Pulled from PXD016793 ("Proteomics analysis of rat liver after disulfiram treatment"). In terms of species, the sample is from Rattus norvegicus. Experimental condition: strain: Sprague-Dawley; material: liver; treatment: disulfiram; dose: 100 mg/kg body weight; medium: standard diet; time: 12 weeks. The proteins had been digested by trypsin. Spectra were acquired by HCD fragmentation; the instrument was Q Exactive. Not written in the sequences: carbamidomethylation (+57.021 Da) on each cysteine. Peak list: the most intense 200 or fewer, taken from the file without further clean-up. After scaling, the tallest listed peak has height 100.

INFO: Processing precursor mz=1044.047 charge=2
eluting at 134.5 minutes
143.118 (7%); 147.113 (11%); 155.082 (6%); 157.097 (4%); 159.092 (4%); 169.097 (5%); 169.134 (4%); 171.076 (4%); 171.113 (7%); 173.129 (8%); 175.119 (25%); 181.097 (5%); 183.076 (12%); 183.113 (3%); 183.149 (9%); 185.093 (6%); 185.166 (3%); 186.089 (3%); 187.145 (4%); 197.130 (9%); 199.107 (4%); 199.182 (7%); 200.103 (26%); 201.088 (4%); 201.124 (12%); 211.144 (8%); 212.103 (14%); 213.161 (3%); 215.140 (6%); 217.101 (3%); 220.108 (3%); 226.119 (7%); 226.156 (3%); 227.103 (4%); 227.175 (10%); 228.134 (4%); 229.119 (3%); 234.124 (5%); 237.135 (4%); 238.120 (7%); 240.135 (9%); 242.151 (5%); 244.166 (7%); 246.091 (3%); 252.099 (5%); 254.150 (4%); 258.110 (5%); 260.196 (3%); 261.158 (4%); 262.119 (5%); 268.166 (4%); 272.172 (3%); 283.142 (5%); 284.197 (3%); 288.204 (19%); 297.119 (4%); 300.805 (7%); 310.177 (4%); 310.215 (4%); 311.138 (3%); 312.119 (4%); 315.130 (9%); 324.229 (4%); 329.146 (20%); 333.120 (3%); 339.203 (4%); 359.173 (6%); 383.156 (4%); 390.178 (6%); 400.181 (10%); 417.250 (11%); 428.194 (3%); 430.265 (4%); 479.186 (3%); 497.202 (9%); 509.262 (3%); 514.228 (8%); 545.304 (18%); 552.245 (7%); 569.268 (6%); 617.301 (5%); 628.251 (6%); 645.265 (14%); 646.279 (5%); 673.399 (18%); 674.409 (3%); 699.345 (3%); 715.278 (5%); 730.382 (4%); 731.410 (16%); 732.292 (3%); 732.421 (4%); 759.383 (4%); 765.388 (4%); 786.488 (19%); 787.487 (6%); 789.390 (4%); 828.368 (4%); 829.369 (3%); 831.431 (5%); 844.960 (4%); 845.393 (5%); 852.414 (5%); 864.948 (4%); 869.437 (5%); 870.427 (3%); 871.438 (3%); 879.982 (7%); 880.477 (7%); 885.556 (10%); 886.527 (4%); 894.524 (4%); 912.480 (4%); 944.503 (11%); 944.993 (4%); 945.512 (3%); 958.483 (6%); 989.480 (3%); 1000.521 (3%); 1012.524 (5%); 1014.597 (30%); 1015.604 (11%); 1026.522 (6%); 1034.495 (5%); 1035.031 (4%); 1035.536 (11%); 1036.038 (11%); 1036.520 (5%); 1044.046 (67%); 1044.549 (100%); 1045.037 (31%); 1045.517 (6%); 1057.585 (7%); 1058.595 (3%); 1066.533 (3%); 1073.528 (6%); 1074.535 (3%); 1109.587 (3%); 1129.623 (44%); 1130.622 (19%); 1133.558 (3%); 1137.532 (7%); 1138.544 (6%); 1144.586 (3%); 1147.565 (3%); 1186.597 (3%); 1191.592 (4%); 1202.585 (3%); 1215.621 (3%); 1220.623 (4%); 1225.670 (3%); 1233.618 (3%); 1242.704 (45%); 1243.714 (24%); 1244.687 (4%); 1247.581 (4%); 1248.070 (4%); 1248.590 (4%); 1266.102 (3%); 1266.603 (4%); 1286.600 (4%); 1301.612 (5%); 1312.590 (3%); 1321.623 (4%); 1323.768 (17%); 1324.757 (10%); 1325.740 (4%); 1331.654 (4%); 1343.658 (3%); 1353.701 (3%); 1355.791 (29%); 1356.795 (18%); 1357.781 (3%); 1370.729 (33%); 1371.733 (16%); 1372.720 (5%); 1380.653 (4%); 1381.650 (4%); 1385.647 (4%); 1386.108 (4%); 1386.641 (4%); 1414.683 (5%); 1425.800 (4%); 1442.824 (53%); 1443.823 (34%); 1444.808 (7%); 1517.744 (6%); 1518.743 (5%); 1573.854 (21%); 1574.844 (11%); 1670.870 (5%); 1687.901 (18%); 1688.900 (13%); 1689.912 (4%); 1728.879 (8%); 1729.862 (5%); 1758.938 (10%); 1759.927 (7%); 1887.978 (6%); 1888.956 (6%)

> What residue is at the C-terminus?
R = arginine.

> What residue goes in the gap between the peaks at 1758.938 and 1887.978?
For a gap of 129.040, the match is glutamate (E), with residue mass 129.043.

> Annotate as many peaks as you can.
  1044.549 precursor²⁺ M+1
  1044.046 precursor²⁺
  1442.824 y12
  1242.704 y10
  1129.623 y9
  1443.823 y12 M+1
  1014.597 y8
  1355.791 y11
  200.103 b2
  175.119 y1
  1243.714 y10 M+1
  1573.854 y13
  329.146 b3
  288.204 y2
  1130.622 y9 M+1
  786.488 y6
  673.399 y5
  545.304 y4
  1356.795 y11 M+1
  1687.901 y14
  645.265 b6
  1688.900 y14 M+1
  183.076 b2-NH3
  201.124 SL internal
  944.503 y16²⁺
  1574.844 y13 M+1
  417.250 y3
  1035.536 precursor-NH3²⁺
  1036.038 precursor-NH3²⁺ M+1
  1015.604 y8 M+1
  885.556 y7
  227.175 LL internal
  400.181 b4
  1758.938 y15
  315.130 EAN internal
  497.202 b5-NH3
  514.228 b5
  173.129 SL-CO internal
  879.982 y15²⁺
  199.182 LL-CO internal
  880.477 y15²⁺ M+1
  1759.927 y15 M+1
  1887.978 y16
  628.251 b6-NH3
  958.483 b9
  787.487 y6 M+1
  715.278 b7-NH3
  1414.683 b13
  1670.870 b15
  258.110 QE internal
  845.393 b8
  1301.612 b12
  297.119 EAN-H2O internal
  312.119 b3-NH3
  828.368 b8-NH3
  1035.031 precursor-H2O²⁺
  1689.912 y14 M+2
  383.156 b4-NH3
  201.088 EA internal
  1425.800 y12-NH3
  213.161 VL internal
  311.138 b3-H2O
  1225.670 y10-NH3
  732.292 b7
  229.119 LD internal
  246.091 NM internal
  186.089 AN internal
  183.113 SL-H2O internal
  829.369 b8-NH3 M+1
  185.166 VL-CO internal

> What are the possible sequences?
AQEANMSLLDEVLKQEIR
Estimated confidence: confident, 99%
Other candidates: -

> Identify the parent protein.
Alpha-aminoadipic semialdehyde synthase, mitochondrial (Aass, A2VCW9), residues 115 to 132.

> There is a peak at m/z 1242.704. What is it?
Ion y10 is the peak at m/z 1242.704: the last 10 residues (LDEVLKQEIR), charge 1+.

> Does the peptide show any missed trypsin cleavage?
Yes, 1; the enzyme did not cut after K14.